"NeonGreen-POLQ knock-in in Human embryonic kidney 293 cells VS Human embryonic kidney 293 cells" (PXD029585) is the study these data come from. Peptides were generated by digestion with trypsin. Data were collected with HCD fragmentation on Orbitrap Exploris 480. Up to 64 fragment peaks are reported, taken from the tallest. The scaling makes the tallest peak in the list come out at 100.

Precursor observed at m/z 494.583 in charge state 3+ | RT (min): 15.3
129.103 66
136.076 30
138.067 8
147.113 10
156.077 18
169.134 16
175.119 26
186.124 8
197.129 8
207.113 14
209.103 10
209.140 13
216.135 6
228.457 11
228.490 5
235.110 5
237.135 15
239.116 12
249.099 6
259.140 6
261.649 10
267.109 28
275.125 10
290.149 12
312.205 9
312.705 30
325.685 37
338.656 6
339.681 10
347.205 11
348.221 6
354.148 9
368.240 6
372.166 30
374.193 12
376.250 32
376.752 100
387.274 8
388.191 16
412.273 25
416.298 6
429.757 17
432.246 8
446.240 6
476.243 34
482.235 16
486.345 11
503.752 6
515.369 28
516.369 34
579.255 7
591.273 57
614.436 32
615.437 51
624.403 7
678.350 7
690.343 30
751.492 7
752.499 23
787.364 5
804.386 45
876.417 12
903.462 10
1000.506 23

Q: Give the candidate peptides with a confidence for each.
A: HESKPVNVDEATR
ID confidence: 0.99

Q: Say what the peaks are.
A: 175.119 (y1+) | 239.116 (a2+) | 249.099 (b2-H2O+) | 259.140 (y2-NH3+) | 267.109 (b2+) | 290.149 (b5++) | 339.681 (b6++) | 347.205 (y3+) | 354.148 (b3+) | 388.191 (b7-NH3++) | 446.240 (b8++) | 476.243 (y4+) | 482.235 (b4+) | 503.752 (b9++) | 591.273 (y5+) | 678.350 (b6+) | 690.343 (y6+) | 787.364 (y7-NH3+) | 804.386 (y7+) | 903.462 (y8+) | 1000.506 (y9+)
Further peaks fit a co-eluting peptide: YAHVVLRK (2+), giving 147.113 (y1+) | 235.110 (b2+) | 372.166 (b3+) | 416.298 (y3+) | 515.369 (y4+) | 614.436 (y5+) | 751.492 (y6+)